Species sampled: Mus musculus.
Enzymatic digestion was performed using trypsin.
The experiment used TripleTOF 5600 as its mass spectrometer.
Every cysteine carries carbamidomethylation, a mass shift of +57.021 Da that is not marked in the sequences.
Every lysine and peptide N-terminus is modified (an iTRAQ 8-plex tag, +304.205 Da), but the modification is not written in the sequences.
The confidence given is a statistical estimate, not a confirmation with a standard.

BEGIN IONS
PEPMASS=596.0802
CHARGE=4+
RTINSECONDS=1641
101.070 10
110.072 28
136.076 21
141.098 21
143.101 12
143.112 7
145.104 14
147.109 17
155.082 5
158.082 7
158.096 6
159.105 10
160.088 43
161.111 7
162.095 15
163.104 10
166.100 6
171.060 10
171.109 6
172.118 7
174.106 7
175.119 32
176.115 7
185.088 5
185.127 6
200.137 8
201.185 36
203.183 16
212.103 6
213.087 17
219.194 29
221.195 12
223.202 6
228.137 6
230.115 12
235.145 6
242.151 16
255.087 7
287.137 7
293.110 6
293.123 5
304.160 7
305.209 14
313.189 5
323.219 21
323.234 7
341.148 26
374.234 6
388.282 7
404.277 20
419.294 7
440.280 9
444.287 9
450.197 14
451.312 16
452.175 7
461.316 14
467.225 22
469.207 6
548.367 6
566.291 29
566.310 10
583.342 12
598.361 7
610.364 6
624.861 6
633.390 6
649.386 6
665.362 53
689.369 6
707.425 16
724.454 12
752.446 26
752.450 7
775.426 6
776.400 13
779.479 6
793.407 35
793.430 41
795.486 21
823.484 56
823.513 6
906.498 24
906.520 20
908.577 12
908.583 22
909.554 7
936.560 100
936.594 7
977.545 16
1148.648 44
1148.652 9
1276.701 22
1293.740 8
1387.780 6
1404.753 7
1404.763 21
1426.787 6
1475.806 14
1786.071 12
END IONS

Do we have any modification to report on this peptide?
No modifications to list.

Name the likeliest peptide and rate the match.
RPGHALPDQQALQVVYER
Probability correct: 99%

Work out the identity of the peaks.
101.07 [imm(Q)], 110.07 [imm(H)], 136.08 [imm(Y)], 155.08 [internal PG], 175.12 [y1], 185.13 [internal AL], 213.09 [internal PD], 242.15 [internal LQ], 287.14 [y2-17], 304.16 [y2], 313.19 [internal QAL], 341.15 [internal PDQ], 450.20 [y3-17], 461.32 [b1], 467.23 [y3], 469.21 [internal PDQQ], 566.29 [y4], 566.31 [b8-17^2], 598.36 [b3-17], 665.36 [y5], 724.45 [a4], 752.45 [b4], 776.40 [y6-17], 793.43 [y6], 795.49 [a5], 823.48 [b5], 906.50 [y7], 908.58 [a6], 936.56 [b6], 977.55 [y8], 1148.65 [b8], 1276.70 [b9], 1404.76 [b10], 1475.81 [b11]

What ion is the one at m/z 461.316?
Ion b1 is the peak at m/z 461.316: the first residue (R), charge 1+.

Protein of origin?
ADP-ribosylation factor-binding protein GGA2 (Gga2, Q6P5E6), residues 256 to 273.